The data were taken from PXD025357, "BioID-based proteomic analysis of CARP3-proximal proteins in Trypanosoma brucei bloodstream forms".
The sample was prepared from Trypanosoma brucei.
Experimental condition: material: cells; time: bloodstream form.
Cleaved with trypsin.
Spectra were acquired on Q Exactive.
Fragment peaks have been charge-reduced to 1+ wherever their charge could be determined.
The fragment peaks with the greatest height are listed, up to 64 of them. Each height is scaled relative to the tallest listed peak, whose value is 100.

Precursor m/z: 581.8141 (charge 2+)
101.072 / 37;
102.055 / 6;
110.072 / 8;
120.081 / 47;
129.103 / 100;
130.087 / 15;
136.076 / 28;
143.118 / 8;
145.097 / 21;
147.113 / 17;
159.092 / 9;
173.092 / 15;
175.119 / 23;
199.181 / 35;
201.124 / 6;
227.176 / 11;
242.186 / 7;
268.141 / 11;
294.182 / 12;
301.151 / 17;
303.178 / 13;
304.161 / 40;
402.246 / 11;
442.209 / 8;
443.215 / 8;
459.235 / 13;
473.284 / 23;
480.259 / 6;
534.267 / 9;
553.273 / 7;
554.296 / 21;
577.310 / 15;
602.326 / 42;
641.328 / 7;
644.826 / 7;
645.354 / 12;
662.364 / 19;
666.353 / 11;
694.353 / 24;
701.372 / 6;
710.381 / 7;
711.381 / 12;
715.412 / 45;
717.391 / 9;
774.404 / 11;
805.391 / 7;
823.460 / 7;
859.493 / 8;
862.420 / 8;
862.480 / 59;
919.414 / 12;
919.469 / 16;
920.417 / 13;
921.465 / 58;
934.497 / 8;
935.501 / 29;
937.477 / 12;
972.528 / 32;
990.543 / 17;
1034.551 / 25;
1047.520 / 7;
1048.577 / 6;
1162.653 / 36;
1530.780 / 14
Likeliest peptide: TAQFLEAVGAR, very strong, 99%
Theoretical neutral mass: 1161.6142 Da
Mass error: -0.5 ppm
Share of listed intensity explained: 34%
Bonds covered: 8 of 10
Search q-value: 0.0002
Protein's organism: Trypanosoma brucei
Peak annotations: y1 175.12, y3 303.18, y4 402.25, y5 473.28, y6 602.33, y7 715.41, y8 862.48, y9 990.54, b2 173.09, b3 301.15, y9-18 972.53, a2 145.10, immonium Q 101.07, immonium E 102.06, immonium F 120.08